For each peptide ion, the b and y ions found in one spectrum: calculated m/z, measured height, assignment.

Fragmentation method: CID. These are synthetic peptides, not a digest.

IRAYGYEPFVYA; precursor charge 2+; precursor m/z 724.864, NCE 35
253.118 (int. 14) (y2)
341.230 (int. 3) (b3)
352.187 (int. 2) (y3)
504.293 (int. 1) (b4)
549.274 (int. 4) (b9++)
561.314 (int. 2) (b5)
596.308 (int. 24) (y5)
598.809 (int. 44) (b10++)
668.322 (int. 1) (y11++)
680.340 (int. 100) (b11++)
853.420 (int. 30) (b7)
950.473 (int. 1) (b8)
1097.542 (int. 9) (b9)
1108.499 (int. 4) (y9)
1196.610 (int. 57) (b10)

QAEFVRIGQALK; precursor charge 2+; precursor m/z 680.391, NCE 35
459.293 (int. 67) (y4)
516.314 (int. 100) (y5)
550.796 (int. 100) (b10++)
580.843 (int. 67) (y10++)
607.338 (int. 100) (b11++)
616.362 (int. 67) (y11++)
629.398 (int. 67) (y6)
785.499 (int. 100) (y7)
844.468 (int. 33) (b7)
884.568 (int. 100) (y8)
1029.548 (int. 33) (b9)
1031.636 (int. 100) (y9)
1100.585 (int. 67) (b10)
1160.679 (int. 33) (y10)
1213.669 (int. 100) (b11)

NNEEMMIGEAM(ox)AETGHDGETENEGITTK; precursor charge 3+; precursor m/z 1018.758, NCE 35
349.208 (int. 1) (y3)
358.136 (int. 2) (b3)
462.292 (int. 2) (y4)
487.178 (int. 3) (b4)
519.314 (int. 1) (y5)
618.219 (int. 3) (b5)
715.823 (int. 3) (y13++)
744.334 (int. 4) (y14++)
749.259 (int. 4) (b6)
762.399 (int. 1) (y7)
794.858 (int. 7) (y15++)
859.379 (int. 4) (y16++)
862.343 (int. 9) (b7)
881.347 (int. 1) (b16++)
894.898 (int. 6) (y17++)
919.365 (int. 2) (b8)
938.861 (int. 1) (b17++)
968.415 (int. 7) (y18++)
992.490 (int. 3) (y9)
1003.934 (int. 9) (y19++)
1031.893 (int. 1) (b19++)
1048.407 (int. 2) (b9)
1068.455 (int. 12) (y20++)
1096.966 (int. 100) (y21++)
1119.445 (int. 1) (b10)
1121.532 (int. 2) (y10)
1153.508 (int. 34) (y22++)
1178.554 (int. 2) (y11)
1219.028 (int. 31) (y23++)
1268.481 (int. 1) (b23++)
1284.549 (int. 29) (y24++)
1349.070 (int. 29) (y25++)
1353.534 (int. 2) (b25++)
1413.591 (int. 13) (y26++)
1454.581 (int. 1) (b27++)
1466.560 (int. 2) (b13)

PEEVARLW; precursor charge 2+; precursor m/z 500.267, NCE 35
205.097 (int. 9) (y1)
227.103 (int. 36) (b2)
318.181 (int. 8) (y2)
341.680 (int. 11) (b6++)
356.145 (int. 26) (b3)
398.222 (int. 15) (b7++)
455.214 (int. 14) (b4)
474.282 (int. 14) (y3)
526.251 (int. 3) (b5)
545.319 (int. 48) (y4)
644.388 (int. 41) (y5)
682.352 (int. 11) (b6)
773.430 (int. 100) (y6)
795.436 (int. 18) (b7)
902.473 (int. 22) (y7)

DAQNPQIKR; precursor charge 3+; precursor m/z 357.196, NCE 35
175.119 (int. 5) (y1)
187.071 (int. 28) (b2)
272.682 (int. 9) (y4++)
303.214 (int. 3) (y2)
315.130 (int. 9) (b3)
321.208 (int. 63) (y5++)
378.230 (int. 91) (y6++)
416.298 (int. 3) (y3)
429.173 (int. 5) (b4)
442.259 (int. 100) (y7++)
448.235 (int. 2) (b8++)
477.778 (int. 23) (y8++)
544.357 (int. 12) (y4)
641.409 (int. 5) (y5)

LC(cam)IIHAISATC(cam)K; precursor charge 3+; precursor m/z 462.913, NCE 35
240.118 (int. 1) (y4++)
274.122 (int. 17) (b2)
283.634 (int. 1) (y5++)
319.178 (int. 12) (b5++)
340.176 (int. 2) (y6++)
354.697 (int. 15) (b6++)
387.206 (int. 4) (b3)
408.191 (int. 4) (y3)
411.239 (int. 10) (b7++)
444.224 (int. 22) (y8++)
454.755 (int. 6) (b8++)
479.228 (int. 4) (y4)
500.290 (int. 14) (b4)
557.308 (int. 100) (y10++)
566.260 (int. 29) (y5)
637.349 (int. 62) (b5)
679.344 (int. 8) (y6)
708.386 (int. 7) (b6)
750.381 (int. 8) (y7)
821.470 (int. 2) (b7)
887.440 (int. 2) (y8)